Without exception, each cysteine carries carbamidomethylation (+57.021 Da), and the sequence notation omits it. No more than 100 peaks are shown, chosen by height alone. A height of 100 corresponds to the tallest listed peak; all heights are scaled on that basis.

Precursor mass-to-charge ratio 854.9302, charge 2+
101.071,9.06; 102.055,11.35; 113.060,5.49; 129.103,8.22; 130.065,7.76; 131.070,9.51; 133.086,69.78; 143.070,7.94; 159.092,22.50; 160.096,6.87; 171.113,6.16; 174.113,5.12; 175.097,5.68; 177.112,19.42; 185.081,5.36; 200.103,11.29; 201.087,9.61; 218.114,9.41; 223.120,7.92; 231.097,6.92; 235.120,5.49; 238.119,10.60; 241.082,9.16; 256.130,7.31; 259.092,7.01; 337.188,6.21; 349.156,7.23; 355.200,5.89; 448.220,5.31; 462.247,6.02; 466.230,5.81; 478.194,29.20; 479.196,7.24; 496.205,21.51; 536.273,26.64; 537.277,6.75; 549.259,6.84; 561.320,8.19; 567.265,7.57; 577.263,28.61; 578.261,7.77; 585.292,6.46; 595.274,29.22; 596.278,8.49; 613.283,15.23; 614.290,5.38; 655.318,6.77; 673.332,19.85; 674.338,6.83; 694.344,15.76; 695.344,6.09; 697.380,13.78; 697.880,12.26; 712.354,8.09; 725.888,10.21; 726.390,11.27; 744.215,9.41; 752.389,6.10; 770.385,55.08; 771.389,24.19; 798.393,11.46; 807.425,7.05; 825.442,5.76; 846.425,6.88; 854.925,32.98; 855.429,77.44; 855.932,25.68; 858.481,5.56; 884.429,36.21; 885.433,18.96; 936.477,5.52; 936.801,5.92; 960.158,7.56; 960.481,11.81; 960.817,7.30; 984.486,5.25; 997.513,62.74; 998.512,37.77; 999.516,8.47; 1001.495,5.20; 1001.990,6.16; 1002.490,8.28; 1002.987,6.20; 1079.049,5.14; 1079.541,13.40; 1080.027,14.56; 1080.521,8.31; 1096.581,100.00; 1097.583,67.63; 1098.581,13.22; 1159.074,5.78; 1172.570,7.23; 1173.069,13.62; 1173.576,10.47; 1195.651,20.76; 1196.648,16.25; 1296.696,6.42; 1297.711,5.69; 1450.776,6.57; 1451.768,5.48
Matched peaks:
y5+: 536.273
y6+: 673.332
y7+: 770.385
y8+: 884.429
y9+: 997.513
y10+: 1096.581
y11+: 1195.651
y12+: 1296.696
y13++: 697.380
y14+: 1450.776
y14++: 725.888
b2+: 259.092
b6+: 613.283
b7+: 712.354
b8+: 825.442
y6-H2O+: 655.318
b2-H2O+: 241.082
b5-H2O+: 496.205
b6-H2O+: 595.274
b7-H2O+: 694.344
b8-H2O+: 807.425
a1+: 102.055
a2+: 231.097
a6+: 585.292
parent-NH3++: 846.425
internal LG: 171.113
internal PH: 235.120
internal GPT-H2O: 238.119
internal GPT: 256.130
internal GPTV: 355.200
internal LNPH: 462.247
y5+ isotope: 537.277
b6-H2O+ isotope: 596.278
b6+ isotope: 614.290
y6+ isotope: 674.338
b7-H2O+ isotope: 695.344
y13++ isotope: 697.880
y14++ isotope: 726.390
y7+ isotope: 771.389
y8+ isotope: 885.433
y9+ isotope: 998.512
y9+ 2nd isotope: 999.516
y10+ isotope: 1097.583
y10+ 2nd isotope: 1098.581
y11+ isotope: 1196.648
y14+ isotope: 1451.768
First choice: EEGPTVVLNPHPSLGY
Match confidence: 0.99
Also possible: none
Chemical formula: C77H117N19O25 | Theoretical neutral mass: 1707.8468 Da | Error: -0.6 ppm | Backbone bonds with an ion: 10 of 15 | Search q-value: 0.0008 | Neutral mass: 1707.846 Da | Stretches of unproven order: P12-Y16

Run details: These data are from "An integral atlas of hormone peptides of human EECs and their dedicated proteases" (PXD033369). The sample was sourced from Homo sapiens. Experimental condition: genotype: wild type. The peptides were analyzed without enzymatic digestion. The instrument used was Orbitrap Exploris 480.